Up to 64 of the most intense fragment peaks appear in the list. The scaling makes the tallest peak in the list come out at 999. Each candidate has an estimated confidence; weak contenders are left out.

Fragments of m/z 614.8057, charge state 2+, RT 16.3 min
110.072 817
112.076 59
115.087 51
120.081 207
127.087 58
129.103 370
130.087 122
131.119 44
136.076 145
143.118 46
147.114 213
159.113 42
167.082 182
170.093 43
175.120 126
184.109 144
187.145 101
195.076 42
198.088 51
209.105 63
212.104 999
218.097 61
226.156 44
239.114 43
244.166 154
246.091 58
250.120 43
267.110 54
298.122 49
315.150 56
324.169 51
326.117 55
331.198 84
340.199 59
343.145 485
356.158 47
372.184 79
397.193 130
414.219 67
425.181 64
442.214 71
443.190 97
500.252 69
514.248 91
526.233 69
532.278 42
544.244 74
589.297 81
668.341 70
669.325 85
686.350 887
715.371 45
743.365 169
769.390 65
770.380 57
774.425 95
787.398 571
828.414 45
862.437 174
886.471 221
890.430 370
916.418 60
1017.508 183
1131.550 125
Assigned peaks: y1 at 147.11 | y2 at 244.17 | y3 at 331.20 | y5 at 532.28 | y6 at 589.30 | y7 at 686.35 | y8 at 787.40 | y9 at 886.47 | y10 at 1017.51 | y11 at 1131.55 | b2 at 212.10 | b3 at 343.15 | b4 at 442.21 | y1-H2O at 129.10 | y1-NH3 at 130.09 | y2-H2O at 226.16 | y7-H2O at 668.34 | y7-NH3 at 669.33 | y8-H2O at 769.39 | y10-H2O++ at 500.25 | b2-NH3 at 195.08 | b3-NH3 at 326.12 | b5-NH3 at 526.23 | a2 at 184.11 | a3 at 315.15 | a4 at 414.22 | int(NM-CO) at 218.10 | int(NM) at 246.09 | int(PGSN) at 356.16 | int(PGSNS) at 443.19
Best candidate: PNMVTPGSNSPK (99%)
Modified residues: none | Theoretical neutral mass: 1227.5918 Da | Explained intensity: 60% | Backbone bonds with an ion: 10 of 11 | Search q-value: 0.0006 | Measured neutral mass: 1227.597 Da | Residues the ladder does not order: S8-N9

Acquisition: The proteins were cleaved with trypsin. Ion dissociation was performed by HCD.